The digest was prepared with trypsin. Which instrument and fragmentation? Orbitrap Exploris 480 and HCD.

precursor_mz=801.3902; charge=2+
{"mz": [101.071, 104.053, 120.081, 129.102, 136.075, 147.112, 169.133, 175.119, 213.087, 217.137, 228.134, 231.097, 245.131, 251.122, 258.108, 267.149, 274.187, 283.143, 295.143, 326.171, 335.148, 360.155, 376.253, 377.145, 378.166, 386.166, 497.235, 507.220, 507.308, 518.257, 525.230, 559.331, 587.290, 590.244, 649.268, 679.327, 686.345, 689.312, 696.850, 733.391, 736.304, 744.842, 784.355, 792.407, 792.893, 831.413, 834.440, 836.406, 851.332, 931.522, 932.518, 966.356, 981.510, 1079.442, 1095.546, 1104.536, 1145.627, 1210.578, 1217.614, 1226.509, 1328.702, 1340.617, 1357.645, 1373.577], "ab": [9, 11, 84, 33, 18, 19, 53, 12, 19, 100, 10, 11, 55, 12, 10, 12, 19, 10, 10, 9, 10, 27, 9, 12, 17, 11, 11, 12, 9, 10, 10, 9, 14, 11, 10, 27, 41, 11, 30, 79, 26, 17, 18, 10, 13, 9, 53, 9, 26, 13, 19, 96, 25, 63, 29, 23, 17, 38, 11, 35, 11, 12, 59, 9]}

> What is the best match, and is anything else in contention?
IMFDNFTPEMTKK (confidence 99%)

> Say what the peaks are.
{"104.053": "immonium M", "120.081": "immonium F", "129.102": "y1-H2O", "147.112": "y1", "217.137": "a2", "245.131": "b2", "376.253": "y3", "377.145": "FDN internal", "507.220": "b4", "679.327": "y11²⁺", "733.391": "y6", "744.842": "y12²⁺", "834.440": "y7", "981.510": "y8", "1095.546": "y9", "1210.578": "y10", "1226.509": "b10", "1340.617": "y11-NH3", "1357.645": "y11"}
Another precursor seems to contribute: ETFFIDDSAENC(cam)R, 2+, precursor 802.33. Ions: y1 175.119, b2 231.097, y2 335.148, b3 378.166, b4 525.230, y5 649.268, y6 736.304, y7 851.332, y8 966.356, y9 1079.442, y11 1373.577